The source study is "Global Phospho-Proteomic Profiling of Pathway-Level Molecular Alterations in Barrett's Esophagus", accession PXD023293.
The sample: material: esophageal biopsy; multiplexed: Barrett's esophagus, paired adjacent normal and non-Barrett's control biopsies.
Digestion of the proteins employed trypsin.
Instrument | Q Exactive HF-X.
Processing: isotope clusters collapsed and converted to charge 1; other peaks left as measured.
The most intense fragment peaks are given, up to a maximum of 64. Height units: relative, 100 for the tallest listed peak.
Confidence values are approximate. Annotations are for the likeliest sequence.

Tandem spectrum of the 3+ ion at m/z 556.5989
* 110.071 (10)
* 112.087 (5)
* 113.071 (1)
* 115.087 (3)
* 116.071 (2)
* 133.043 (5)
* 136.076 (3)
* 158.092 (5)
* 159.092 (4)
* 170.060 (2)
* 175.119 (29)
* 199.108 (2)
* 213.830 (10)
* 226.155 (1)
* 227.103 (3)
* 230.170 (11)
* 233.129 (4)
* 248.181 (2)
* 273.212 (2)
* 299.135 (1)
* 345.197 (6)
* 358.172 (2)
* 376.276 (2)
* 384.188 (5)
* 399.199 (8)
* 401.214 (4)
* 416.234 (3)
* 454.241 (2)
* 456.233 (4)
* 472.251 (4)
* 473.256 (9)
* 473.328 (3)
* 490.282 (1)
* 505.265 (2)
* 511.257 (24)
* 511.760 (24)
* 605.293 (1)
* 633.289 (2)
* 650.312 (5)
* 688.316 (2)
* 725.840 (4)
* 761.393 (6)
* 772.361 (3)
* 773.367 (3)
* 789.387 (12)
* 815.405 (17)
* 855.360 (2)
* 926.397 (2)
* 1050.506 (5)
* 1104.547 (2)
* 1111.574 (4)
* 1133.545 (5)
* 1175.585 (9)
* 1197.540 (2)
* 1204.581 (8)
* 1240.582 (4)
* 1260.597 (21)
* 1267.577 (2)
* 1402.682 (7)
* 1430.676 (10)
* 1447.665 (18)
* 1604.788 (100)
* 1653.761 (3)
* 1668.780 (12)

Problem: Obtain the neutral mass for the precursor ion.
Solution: Multiplying (m/z − 1.00728) by 3 gives a neutral mass of 1666.775 Da.

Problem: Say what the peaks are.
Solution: 175.119: y1 +R | 401.214: y3 +PE | 472.251: y4 +A | 345.197: b1 +[+229.1629]-D | 416.234: b2 +A | 473.256: b3 +G | 633.289: b4 +C[+57.0215] | 789.387: b5 +R | 1267.577: b9 | 158.092: y1-NH3 | 384.188: y3-NH3 | 454.241: y4-H2O | 815.405: y7-CH4SO | 772.361: b5-NH3 | 605.293: a4 | 761.393: a5 | 112.087: R-NH3 immonium | 133.043: C(cam) immonium | 136.076: Y immonium | 230.170: cleaved tag

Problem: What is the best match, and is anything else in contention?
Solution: [+229.1629]-DAGC[+57.0215]RPYM[+15.9949]APER (confidence 99%)